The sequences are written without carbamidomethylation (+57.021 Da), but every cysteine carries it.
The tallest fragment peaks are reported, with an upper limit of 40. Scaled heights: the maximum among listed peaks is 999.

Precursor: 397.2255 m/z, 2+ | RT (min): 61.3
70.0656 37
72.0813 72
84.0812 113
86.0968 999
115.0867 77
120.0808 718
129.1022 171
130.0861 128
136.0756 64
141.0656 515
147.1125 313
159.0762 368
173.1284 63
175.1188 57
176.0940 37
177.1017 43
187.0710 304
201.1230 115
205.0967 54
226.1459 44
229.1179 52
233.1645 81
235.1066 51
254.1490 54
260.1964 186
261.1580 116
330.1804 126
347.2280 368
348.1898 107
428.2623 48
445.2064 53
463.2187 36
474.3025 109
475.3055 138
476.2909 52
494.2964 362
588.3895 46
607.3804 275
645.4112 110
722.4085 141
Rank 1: ADLFSLK
ID confidence: very high
Also possible: none close
Share of listed intensity explained: 77%
Bond coverage: 6 of 6
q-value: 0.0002
From protein: Endopeptidase PepO (pepO, D8DW82)
Peak annotations: y1 at 147.11; y2 at 260.20; y3 at 347.23; y4 at 494.30; y5 at 607.38; y6 at 722.41; b2 at 187.07; y1-H2O at 129.10; y1-NH3 at 130.09; y4-H2O at 476.29; a2 at 159.08; int(SL-CO) at 173.13; int(SL) at 201.12; int(DL) at 229.12; int(LF-CO) at 233.16; int(FS) at 235.11; int(LF) at 261.16; int(LFS-H2O) at 330.18; int(LFS) at 348.19; int(DLFS) at 463.22; imm K-NH3 at 84.08; imm L/I at 86.10; imm F at 120.08

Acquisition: The sample is from Segatella baroniae B14. Conditions of this sample: strain: B14; material: cells; medium: M2-B. Digestion was done with trypsin. Spectra were acquired by HCD fragmentation; the instrument was Q Exactive HF.